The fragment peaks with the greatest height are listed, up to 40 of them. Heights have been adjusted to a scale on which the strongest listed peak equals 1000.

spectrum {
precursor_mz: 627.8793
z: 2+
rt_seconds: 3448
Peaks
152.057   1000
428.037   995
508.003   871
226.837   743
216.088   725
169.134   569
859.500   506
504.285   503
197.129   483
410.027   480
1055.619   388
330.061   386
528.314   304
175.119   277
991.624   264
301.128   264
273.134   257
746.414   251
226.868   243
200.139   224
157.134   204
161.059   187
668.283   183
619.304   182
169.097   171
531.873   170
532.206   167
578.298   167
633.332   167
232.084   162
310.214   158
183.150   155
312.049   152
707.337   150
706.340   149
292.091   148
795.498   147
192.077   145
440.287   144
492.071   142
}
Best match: AKPVLLEPIM[Oxidation]K [secure]
Formula: C58H103N13O15S
Monoisotopic mass: 1253.7417 Da
Mass error: +1.8 ppm
Explained intensity: 22%
Bond coverage: 5 of 10
Protein's organism: Escherichia coli
Neutral mass: 1253.744 Da
Residues the ladder does not order: A1-K2, P3-V4, P8-K11
Labelled peaks:
  504.29 y4
  633.33 y5
  746.41 y6
  859.50 y7
  1055.62 y9
  528.31 y9^2
  200.14 b2
  440.29 y4-CH4SO
  795.50 y7-CH4SO
  991.62 y9-CH4SO

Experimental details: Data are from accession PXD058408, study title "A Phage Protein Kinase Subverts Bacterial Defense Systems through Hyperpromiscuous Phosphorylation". Sampled organism(s): Escherichia coli. The study asks how the T7 phage kinase (T7K, gene 0.7) counteracts bacterial defences, using phosphoproteomics of E. coli infected with wild-type T7 and kinase mutants, other phages, or carrying defence systems. The design includes uninfected controls, kinase knockout and catalytic-dead T7 mutants, time courses, and three biological replicates per infection state. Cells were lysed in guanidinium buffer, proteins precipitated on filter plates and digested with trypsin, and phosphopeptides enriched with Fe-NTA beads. Conditions of this sample: material: cells. The protease used was trypsin. The method of fragmentation was HCD.